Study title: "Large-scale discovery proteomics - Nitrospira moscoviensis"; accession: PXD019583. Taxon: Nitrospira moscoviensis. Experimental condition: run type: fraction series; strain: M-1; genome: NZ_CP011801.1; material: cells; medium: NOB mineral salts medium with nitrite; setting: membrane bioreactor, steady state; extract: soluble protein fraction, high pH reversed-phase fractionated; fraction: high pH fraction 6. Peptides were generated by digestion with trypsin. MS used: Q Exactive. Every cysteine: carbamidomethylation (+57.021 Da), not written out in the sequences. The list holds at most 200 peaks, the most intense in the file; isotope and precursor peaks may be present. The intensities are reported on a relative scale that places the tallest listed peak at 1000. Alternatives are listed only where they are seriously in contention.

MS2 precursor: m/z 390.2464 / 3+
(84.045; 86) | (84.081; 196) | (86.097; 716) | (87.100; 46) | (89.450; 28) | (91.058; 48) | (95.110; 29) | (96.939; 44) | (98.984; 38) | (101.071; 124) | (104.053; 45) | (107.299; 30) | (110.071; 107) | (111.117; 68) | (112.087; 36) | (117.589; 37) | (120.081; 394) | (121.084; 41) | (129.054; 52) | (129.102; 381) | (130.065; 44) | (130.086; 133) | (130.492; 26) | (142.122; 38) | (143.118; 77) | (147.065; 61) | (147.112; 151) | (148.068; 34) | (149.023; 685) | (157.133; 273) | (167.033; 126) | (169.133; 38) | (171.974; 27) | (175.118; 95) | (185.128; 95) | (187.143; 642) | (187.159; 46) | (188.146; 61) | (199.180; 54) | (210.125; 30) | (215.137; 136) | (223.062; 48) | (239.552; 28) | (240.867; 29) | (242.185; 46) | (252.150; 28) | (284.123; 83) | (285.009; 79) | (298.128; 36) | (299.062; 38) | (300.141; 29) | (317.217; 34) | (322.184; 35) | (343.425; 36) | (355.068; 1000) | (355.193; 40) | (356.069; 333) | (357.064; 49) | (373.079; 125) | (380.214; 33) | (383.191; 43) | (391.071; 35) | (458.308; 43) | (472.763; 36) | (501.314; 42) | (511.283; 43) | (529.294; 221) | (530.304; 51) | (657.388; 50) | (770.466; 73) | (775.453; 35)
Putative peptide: TLAIIKPDAVK
Estimated confidence: 99%
Mods: none; Formula: C54H97N13O15; Matched intensity: 37%; Bonds covered: 6 of 10; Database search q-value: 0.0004; Protein's organism: Nitrospira moscoviensis; Neutral mass: 1167.717 Da
Peak labels:
* 84.081 = imm(K-NH3)
* 86.097 = imm(L/I)
* 87.100 = imm(L/I) M+1
* 129.102 = y1-H2O
* 130.086 = y1-NH3
* 147.112 = y1
* 187.143 = a2
* 188.146 = a2 M+1
* 215.137 = b2
* 284.123 = internal-PDA
* 317.217 = y3
* 383.191 = internal-PDAV
* 511.283 = y5-H2O
* 529.294 = y5
* 657.388 = y6
* 770.466 = y7